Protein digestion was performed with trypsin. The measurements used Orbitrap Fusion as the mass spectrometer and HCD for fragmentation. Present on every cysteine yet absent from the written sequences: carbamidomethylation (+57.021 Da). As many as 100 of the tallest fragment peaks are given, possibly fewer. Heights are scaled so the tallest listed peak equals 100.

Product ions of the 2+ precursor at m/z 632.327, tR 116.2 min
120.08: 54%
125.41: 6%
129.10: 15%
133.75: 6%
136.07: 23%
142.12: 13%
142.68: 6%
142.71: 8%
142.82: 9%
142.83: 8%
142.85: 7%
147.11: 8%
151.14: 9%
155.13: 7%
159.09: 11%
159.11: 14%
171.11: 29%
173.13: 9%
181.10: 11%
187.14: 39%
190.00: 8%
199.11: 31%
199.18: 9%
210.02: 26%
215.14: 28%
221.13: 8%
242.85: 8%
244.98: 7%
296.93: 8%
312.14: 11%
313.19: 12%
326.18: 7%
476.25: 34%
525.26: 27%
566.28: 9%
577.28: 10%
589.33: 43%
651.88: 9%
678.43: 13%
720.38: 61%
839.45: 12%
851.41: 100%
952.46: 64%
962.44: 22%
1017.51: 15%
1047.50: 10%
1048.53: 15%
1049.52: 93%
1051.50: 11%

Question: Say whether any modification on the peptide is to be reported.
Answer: Yep: a heavy SILAC label on R11.

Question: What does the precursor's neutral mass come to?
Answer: Applying (m/z − 1.00728) × 2 yields 1262.639 Da.

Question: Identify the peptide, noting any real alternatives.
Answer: LTPTMMLYAGR[+10.0083] (prob. 0.99)

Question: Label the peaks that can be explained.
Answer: y7 851.41; y9 1049.52; y8 952.46; y6 720.38; y5 589.33; a2 187.14; y4 476.25; int TP 199.11; int TP-CO 171.11; b2 215.14; y9++ 525.26; immonium Y 136.07; y3 313.19; int TP-H2O 181.10

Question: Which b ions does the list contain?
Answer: b2.

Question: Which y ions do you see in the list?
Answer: y3, y4, y5, y6, y7, y8 and y9.

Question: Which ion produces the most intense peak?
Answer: The peak at m/z 851.41 belongs to y7, i.e. the last 7 residues (MMLYAGR), charge 1+.